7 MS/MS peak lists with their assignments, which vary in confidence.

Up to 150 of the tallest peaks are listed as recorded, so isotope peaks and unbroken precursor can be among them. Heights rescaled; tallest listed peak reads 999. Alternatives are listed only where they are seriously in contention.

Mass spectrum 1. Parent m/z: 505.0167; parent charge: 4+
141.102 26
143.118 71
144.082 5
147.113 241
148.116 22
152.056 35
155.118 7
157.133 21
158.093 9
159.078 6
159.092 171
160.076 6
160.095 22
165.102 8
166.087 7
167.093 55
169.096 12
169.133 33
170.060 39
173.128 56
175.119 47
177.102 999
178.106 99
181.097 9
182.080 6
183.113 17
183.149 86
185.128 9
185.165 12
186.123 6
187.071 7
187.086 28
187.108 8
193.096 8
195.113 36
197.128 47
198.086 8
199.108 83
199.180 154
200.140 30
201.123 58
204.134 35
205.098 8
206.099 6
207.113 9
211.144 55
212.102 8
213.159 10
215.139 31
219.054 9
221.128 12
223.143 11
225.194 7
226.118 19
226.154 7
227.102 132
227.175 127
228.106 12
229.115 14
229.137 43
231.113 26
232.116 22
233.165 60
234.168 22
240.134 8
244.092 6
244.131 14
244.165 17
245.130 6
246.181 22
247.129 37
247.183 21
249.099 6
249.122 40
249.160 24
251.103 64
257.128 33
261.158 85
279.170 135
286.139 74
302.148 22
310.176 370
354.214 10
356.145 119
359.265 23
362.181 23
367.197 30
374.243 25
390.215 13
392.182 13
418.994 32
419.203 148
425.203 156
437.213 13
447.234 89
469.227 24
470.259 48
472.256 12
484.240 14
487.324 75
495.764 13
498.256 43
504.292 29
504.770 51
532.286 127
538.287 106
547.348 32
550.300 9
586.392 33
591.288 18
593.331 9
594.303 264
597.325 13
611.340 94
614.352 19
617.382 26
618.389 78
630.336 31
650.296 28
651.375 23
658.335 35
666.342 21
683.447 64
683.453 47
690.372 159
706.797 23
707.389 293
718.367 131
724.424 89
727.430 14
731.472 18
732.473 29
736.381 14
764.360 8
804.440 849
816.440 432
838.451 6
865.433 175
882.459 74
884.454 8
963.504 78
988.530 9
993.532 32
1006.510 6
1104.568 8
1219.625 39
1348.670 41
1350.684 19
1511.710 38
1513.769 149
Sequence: [Carbamidomethyl]-EIHLWFKPEELIDYK
P(correct): 0.45
Next best: EIH[Carbamidomethyl]LWFKPEELIDYK, probability 0.20; E[Carbamidomethyl]IHLWFKPEELIDYK, probability 0.10
The site of the modification is ambiguous.
Marked peaks (top candidate): 147.113 y1 +K, 310.176 y2 +Y, 425.203 y3 +D, 538.287 y4 +I, 651.375 y5 +L, 1006.510 y8 +PEE, 187.071 b1 +[Carbamidomethyl]-E, 437.213 b3 +IH, 550.300 b4 +L, 736.381 b5 +W, 419.203 b3-H2O, 532.286 b4-H2O, 718.367 b5-H2O, 865.433 b6-H2O, 993.532 b7-H2O, 1219.625 b9-H2O, 1348.670 b10-H2O, 159.078 a1, 356.145 int(PEE), 392.182 int(IDY), 469.227 int(PEEL), 484.240 int(KPEE), 159.092 W immonium, 148.116 y1 isotope, 160.095 W immonium isotope

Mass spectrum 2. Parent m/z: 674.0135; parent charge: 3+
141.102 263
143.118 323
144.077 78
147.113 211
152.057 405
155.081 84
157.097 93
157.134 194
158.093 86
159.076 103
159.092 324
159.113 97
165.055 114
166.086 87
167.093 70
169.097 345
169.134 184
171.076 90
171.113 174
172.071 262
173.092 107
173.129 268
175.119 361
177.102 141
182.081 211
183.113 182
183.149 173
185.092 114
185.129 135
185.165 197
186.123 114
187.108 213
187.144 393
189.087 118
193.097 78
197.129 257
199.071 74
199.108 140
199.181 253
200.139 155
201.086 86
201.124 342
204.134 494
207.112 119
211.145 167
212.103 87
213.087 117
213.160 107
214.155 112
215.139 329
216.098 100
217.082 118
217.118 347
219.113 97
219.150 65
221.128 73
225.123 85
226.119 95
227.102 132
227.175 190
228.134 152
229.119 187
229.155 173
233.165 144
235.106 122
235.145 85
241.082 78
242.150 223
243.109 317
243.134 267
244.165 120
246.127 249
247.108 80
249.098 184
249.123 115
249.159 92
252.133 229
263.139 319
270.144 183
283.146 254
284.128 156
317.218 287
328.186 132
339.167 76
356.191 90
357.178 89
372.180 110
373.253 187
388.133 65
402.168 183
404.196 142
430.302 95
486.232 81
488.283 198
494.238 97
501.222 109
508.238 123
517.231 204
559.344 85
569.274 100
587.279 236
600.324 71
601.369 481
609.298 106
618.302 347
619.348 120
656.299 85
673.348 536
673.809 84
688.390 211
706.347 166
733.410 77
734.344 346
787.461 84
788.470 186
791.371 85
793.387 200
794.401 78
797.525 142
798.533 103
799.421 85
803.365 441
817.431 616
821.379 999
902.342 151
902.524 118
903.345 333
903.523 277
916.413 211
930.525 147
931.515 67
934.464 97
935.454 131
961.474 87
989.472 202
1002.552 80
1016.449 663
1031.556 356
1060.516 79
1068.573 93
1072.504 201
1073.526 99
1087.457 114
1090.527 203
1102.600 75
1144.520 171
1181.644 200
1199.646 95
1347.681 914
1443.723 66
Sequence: DRDVTFSPATIEEELIK[Carbamidomethyl]
P(correct): 0.75
Next best: -
Marked peaks: 204.134 y1 +K[Carbamidomethyl], 317.218 y2 +I, 159.113 y2^2+, 430.302 y3 +L, 559.344 y4 +E, 688.390 y5 +E, 817.431 y6 +E, 930.525 y7 +I, 1031.556 y8 +T, 1102.600 y9 +A, 1199.646 y10 +P, 600.324 y10^2+, 486.232 b4, 587.279 b5 +T, 734.344 b6 +F, 821.379 b7 +S, 989.472 b9 +PA, 1090.527 b10 +T, 186.123 y1-H2O, 187.108 y1-NH3, 799.421 y6-H2O, 1181.644 y10-H2O, 235.106 b4-NH3^2+, 569.274 b5-H2O, 803.365 b7-H2O, 1072.504 b10-H2O, 793.387 a7, 961.474 a9, 252.133 int(PAT-H2O), 270.144 int(PAT), 357.178 int(SPAT), 372.180 int(IEE), 388.133 int(EEE), 501.222 int(IEEE)

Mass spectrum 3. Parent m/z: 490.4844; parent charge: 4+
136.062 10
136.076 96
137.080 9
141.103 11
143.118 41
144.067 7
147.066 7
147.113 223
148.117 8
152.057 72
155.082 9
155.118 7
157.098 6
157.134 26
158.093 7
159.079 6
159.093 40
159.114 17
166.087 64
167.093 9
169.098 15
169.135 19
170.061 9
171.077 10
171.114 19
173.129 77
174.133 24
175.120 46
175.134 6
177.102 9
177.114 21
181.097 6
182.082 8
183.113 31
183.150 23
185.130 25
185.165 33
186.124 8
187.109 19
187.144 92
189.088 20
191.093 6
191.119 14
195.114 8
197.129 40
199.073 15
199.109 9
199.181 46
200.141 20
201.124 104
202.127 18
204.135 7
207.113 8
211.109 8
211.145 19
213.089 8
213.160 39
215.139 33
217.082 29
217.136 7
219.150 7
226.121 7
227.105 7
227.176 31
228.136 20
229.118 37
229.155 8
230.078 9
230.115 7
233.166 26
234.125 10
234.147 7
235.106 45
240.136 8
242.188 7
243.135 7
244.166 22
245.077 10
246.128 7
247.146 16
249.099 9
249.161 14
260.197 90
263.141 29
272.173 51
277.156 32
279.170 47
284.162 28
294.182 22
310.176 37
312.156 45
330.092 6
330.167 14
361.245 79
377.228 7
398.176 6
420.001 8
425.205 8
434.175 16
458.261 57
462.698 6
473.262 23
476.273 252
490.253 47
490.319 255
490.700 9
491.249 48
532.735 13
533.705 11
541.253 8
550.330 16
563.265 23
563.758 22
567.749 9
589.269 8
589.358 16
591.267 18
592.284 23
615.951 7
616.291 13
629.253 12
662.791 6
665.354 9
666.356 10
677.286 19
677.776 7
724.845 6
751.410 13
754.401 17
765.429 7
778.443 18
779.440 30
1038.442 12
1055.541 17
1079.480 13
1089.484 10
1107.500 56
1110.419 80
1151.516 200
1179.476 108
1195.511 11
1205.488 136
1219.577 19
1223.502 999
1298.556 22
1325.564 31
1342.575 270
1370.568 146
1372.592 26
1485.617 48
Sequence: LNEHFLNTTDFLDTIK plus a calcium ion in place of two protons (+37.947 Da), site not determined
P(correct): 0.90
Next best: -
Species: Mus musculus
Marked peaks: 147.113 y1 +K, 260.197 y2 +I, 361.245 y3 +T, 476.273 y4 +D, 589.358 y5 +L, 615.951 y15^3+, 228.136 b2 +LN, 1223.502 b10, 1370.568 b11 +F, 242.188 y2-H2O, 458.261 y4-H2O, 211.109 b2-NH3, 1205.488 b10-H2O, 200.141 a2, 1195.511 a10, 1342.575 a11, 187.144 int(TI-CO), 189.088 int(DT-CO), 197.129 int(TI-H2O), 199.073 int(DT-H2O), 201.124 int(LD-CO), 215.139 int(TI), 217.082 int(DT), 229.118 int(LD), 312.156 int(LDT-H2O), 330.167 int(LDT), 148.117 y1 isotope, 202.127 int(LD-CO) isotope, 616.291 y15^3+ isotope

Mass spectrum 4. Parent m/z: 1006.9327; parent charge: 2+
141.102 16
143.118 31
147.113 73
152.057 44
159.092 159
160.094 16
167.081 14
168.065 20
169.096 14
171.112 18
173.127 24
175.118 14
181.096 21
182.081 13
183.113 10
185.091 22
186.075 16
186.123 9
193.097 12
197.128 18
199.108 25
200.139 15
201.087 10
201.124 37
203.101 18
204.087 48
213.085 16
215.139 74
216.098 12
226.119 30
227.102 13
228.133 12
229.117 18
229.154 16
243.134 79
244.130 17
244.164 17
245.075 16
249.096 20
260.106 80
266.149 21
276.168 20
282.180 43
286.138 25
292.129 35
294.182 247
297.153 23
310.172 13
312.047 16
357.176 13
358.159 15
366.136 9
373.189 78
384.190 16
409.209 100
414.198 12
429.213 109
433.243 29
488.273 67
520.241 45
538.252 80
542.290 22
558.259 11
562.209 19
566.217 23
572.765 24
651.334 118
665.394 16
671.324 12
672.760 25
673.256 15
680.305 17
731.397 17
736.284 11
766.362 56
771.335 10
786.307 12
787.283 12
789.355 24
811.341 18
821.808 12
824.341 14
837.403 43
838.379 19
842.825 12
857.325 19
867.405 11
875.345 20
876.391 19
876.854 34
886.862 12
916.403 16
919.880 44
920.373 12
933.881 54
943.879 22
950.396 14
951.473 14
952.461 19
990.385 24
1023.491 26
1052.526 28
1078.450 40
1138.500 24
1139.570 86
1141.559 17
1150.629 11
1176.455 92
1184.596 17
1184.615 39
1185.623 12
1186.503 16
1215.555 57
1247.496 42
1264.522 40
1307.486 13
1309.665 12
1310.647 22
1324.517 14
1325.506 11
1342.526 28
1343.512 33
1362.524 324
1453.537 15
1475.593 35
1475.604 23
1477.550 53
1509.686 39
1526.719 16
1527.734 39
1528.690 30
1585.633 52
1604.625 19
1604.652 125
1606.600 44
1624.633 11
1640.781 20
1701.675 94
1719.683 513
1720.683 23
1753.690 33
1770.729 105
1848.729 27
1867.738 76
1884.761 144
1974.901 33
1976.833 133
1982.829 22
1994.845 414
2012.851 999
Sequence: IEWLESHQDADIEDFK and a calcium ion in place of two protons (+37.947 Da), position not fixed by the fragments
P(correct): 0.90
Next best: -
Species: Mus musculus
Marked peaks: 147.113 y1 +K, 294.182 y2 +F, 409.209 y3 +D, 538.252 y4 +E, 651.334 y5 +I, 766.362 y6 +D, 837.403 y7 +A, 1342.526 y11, 736.284 y12^2+ +E, 1770.729 y14 +WL, 950.396 y15^2+ +E, 243.134 b2 +IE, 429.213 b3 +W, 1023.491 b8, 1176.455 b9 +D[Cation:Ca], 1247.496 b10 +A, 1362.524 b11 +D, 1475.604 b12 +I, 1604.652 b13 +E, 1719.683 b14 +D, 933.881 b15^2+ +F, 520.241 y4-H2O, 1324.517 y11-H2O, 1753.690 y14-NH3, 876.854 y14-H2O^2+, 672.760 b11-H2O^2+, 1701.675 b14-H2O, 1848.729 b15-H2O, 215.139 a2, 2012.851 parent, 201.124 int(DI-CO), 229.117 int(DI), 245.075 int(ED), 358.159 int(DIE), 558.259 int(EWLE), 159.092 W immonium, 160.094 W immonium isotope, 673.256 b11-H2O^2+ isotope, 1720.683 b14 isotope

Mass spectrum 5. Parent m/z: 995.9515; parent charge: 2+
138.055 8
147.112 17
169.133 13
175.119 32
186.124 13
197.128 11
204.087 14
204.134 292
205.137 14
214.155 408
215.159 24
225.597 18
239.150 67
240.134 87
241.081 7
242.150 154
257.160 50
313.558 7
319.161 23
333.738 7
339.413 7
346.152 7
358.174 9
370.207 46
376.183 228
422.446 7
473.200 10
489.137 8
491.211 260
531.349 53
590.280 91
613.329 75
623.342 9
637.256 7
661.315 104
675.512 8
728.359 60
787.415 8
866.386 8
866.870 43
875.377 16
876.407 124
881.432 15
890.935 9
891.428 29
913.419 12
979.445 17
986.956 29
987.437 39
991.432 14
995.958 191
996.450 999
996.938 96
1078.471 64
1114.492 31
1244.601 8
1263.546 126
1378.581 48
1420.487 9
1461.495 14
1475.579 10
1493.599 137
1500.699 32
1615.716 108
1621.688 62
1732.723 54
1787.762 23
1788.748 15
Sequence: [Carbamidomethyl]-AIQKDDGQSDSQAVDGDGK
P(correct): 0.65
Next best: -
Marked peaks: 147.112 y1 +K, 204.134 y2 +G, 319.161 y3 +D, 376.183 y4 +G, 491.211 y5 +D, 590.280 y6 +V, 661.315 y7 +A, 876.407 y9 +SQ, 991.432 y10 +D, 1078.471 y11 +S, 1263.546 y13 +GQ, 1378.581 y14 +D, 1493.599 y15 +D, 1621.688 y16 +K, 875.377 y17^2+ +Q, 242.150 b2 +[Carbamidomethyl]-AI, 370.207 b3 +Q, 613.329 b5 +KD, 728.359 b6 +D, 1500.699 b14, 1615.716 b15 +D, 1787.762 b17 +GD, 186.124 y2-H2O, 358.174 y4-H2O, 473.200 y5-H2O, 1475.579 y15-H2O, 1732.723 y17-NH3, 866.386 y17-H2O^2+, 866.870 y17-NH3^2+, 214.155 a2, 986.956 parent-H2O^2+, 987.437 parent-NH3^2+, 995.958 parent^2+, 257.160 int(QK), 205.137 y2 isotope, 215.159 a2 isotope

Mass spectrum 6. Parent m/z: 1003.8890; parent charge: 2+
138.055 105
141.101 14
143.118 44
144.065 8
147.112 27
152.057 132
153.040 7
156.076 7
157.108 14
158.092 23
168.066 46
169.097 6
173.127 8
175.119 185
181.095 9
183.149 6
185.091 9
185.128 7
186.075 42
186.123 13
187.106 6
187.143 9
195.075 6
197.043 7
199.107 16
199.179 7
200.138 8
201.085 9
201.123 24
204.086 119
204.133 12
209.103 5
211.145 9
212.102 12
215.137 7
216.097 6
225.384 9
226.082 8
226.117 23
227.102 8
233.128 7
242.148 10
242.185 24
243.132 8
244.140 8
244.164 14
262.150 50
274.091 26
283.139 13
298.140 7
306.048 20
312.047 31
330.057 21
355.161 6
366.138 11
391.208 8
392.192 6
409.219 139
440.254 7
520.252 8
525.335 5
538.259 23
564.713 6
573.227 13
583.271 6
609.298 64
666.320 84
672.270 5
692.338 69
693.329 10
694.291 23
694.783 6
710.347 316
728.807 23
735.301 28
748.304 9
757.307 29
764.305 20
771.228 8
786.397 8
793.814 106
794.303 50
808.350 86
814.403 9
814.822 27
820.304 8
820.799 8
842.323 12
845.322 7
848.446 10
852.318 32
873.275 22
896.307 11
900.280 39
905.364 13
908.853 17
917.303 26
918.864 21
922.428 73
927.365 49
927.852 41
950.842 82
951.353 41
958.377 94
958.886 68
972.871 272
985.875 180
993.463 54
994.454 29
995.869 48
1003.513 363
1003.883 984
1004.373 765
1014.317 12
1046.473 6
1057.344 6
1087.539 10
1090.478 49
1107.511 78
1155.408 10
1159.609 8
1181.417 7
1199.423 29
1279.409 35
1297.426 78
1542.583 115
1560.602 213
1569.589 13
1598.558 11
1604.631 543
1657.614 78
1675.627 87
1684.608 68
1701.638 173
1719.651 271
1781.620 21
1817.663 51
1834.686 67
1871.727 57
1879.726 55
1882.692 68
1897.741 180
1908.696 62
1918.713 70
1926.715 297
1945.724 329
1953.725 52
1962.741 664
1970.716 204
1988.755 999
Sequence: TADDGC[Carbamidomethyl]LENAPDTAEFSR and a calcium ion in place of two protons (+37.947 Da), position not fixed by the fragments
P(correct): 0.90
Next best: -
Species: Mus musculus
Marked peaks: 175.119 y1 +R, 262.150 y2 +S, 409.219 y3 +F, 538.259 y4 +E, 609.298 y5 +A, 710.347 y6 +T, 922.428 y8 +PD, 993.463 y9 +A, 1107.511 y10 +N, 694.291 y12^2+ +LE[Cation:Ca], 1604.631 y14 +GC[Carbamidomethyl], 1719.651 y15 +D, 1834.686 y16 +D, 900.280 b8, 1014.317 b9 +N, 1297.426 b12 +APD, 1598.558 b15 +TAE, 157.108 y1-H2O, 158.092 y1-NH3, 244.140 y2-H2O, 391.208 y3-H2O, 392.192 y3-NH3, 520.252 y4-H2O, 692.338 y6-H2O, 693.329 y6-NH3, 808.350 y7-NH3, 1090.478 y10-NH3, 793.814 y14-H2O^2+, 794.303 y14-NH3^2+, 1701.638 y15-H2O, 1817.663 y16-NH3, 908.853 y16-H2O^2+, 1279.409 b12-H2O, 1003.883 parent^2+, 283.139 int(NAP)

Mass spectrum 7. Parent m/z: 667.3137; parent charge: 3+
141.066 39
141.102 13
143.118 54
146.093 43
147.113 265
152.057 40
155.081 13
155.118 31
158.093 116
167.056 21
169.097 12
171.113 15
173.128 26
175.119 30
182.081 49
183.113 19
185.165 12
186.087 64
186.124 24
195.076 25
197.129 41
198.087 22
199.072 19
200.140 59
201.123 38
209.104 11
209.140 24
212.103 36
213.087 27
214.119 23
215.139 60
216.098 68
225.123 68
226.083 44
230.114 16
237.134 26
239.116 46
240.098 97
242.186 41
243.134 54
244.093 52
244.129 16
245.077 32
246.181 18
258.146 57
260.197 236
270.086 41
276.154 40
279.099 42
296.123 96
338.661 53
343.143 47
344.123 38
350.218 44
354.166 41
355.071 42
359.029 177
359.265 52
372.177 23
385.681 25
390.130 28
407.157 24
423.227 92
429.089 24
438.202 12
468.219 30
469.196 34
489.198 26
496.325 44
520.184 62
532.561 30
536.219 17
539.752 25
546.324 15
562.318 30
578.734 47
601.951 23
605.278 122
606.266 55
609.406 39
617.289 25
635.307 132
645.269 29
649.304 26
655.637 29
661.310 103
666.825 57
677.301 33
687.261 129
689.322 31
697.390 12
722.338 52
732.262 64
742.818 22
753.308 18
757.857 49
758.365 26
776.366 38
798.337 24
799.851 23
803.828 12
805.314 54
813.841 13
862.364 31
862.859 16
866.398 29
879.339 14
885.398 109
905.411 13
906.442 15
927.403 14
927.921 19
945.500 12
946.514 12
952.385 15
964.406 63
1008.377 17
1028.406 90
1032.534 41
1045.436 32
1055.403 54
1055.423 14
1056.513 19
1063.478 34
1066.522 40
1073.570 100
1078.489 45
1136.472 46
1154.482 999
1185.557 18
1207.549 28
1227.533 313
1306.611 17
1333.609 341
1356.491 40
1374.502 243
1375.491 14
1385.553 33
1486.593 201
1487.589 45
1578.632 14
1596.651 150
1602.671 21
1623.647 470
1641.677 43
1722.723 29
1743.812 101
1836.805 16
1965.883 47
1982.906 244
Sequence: QQTQHAVEGDC[Carbamidomethyl]DIHVLK and a sodium ion in place of a proton (+21.982 Da), position not fixed by the fragments
P(correct): 0.90
Next best: -
Species: Bos taurus
Marked peaks: 147.113 y1 +K, 260.197 y2 +L, 359.265 y3 +V, 496.325 y4 +H, 609.406 y5 +I, 906.442 y7 +C[Carbamidomethyl]D[Cation:Na], 1078.489 y9 +GD, 539.752 y9^2+, 1207.549 y10 +E, 1306.611 y11 +V, 689.322 y12^2+ +A, 757.857 y13^2+ +H, 1743.812 y15 +TQ, 1641.677 b14, 242.186 y2-H2O, 927.921 y16-NH3^2+, 239.116 b2-H2O, 240.098 b2-NH3, 468.219 b4-H2O, 605.278 b5-H2O, 606.266 b5-NH3, 677.301 b6-NH3, 338.661 b6-H2O^2+, 776.366 b7-NH3, 905.411 b8-NH3, 1374.502 b12-NH3, 687.261 b12-H2O^2+, 1486.593 b13-H2O, 1623.647 b14-H2O, 1722.723 b15-H2O, 862.364 b15-NH3^2+, 1836.805 b16-NH3, 661.310 parent-H2O^3+, 350.218 int(IHV), 758.365 y13^2+ isotope, 862.859 b15-NH3^2+ isotope, 1487.589 b13-H2O isotope

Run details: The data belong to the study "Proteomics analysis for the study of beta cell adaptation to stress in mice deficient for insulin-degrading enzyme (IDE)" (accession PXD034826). The sample derives from Mus musculus. Islets (~100 per mouse) lysed in RIPA, ethanol-precipitated, reduced/alkylated (TCEP/CAA), trypsin digested; nanoLC on 50 cm C18 column, 180 min gradient, Q Exactive Plus, top-10 data-dependent HCD, triplicate injections. Digested with trypsin. The peak lists were processed by MaxQuant, which moves fragments of known charge to their 1+ m/z.